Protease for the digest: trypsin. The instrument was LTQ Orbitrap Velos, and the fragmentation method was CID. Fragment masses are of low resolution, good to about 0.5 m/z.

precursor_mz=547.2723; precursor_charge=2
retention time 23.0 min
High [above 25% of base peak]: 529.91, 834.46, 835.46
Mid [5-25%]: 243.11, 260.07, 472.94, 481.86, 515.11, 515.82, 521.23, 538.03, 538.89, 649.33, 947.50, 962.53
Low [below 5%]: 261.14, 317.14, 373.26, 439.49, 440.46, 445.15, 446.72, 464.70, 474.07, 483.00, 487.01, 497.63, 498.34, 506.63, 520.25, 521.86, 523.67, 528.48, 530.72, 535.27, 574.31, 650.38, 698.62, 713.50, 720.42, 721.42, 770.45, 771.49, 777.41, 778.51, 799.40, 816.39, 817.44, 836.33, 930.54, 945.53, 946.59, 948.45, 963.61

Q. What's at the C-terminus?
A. Residue: lysine (K).

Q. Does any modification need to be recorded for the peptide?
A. Yes, specifically oxidation on M6.

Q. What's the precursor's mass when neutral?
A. Neutral mass = 2 × (m/z − 1.00728) = 1092.530 Da.

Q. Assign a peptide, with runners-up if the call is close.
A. MQGQEM(ox)ILK - high

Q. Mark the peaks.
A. 373.26 is y(3), 520.25 is y(4), 649.33 is y(5), 777.41 is y(6), 834.46 is y(7), 962.53 is y(8), 481.86 is y(8)^2, 260.07 is b(2), 445.15 is b(4), 947.50 is b(8), 945.53 is y(8)-NH3, 472.94 is y(8)-H2O^2, 538.03 is parent-H2O^2, 650.38 is y(5) iso1, 778.51 is y(6) iso1, 835.46 is y(7) iso1, 946.59 is y(8)-NH3 iso1, 948.45 is b(8) iso1, 963.61 is y(8) iso1

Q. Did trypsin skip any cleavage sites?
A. Missed sites: 0.

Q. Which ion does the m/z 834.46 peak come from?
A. Identity of m/z 834.46: y(7) - the last 7 residues (GQEMILK), charge 1+.